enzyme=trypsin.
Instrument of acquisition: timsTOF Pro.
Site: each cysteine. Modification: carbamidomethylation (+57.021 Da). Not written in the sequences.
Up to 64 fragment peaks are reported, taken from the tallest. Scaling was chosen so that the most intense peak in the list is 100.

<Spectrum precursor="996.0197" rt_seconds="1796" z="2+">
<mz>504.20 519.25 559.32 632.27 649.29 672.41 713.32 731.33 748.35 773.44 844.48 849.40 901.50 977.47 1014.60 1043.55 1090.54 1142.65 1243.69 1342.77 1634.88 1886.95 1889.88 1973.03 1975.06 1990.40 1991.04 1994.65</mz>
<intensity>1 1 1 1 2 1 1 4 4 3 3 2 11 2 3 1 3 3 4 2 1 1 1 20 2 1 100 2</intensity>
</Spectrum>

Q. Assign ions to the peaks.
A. 504.20 b4-NH3, 519.25 int(QYQV), 559.32 y5, 632.27 b5-NH3, 649.29 b5, 672.41 y6, 731.33 b6-NH3, 748.35 b6, 773.44 y7, 844.48 y8, 849.40 b7, 901.50 y9, 977.47 b8, 1014.60 y10, 1090.54 b9, 1142.65 y11, 1243.69 y12, 1342.77 y13, 1991.04 p

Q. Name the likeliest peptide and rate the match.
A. QTQYQVTQIGATINGLQK
Posterior probability: 0.99

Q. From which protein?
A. serine--tRNA ligase (PDIGIT_LOCUS6371, A0A9W4XIY0), residues 44 to 61.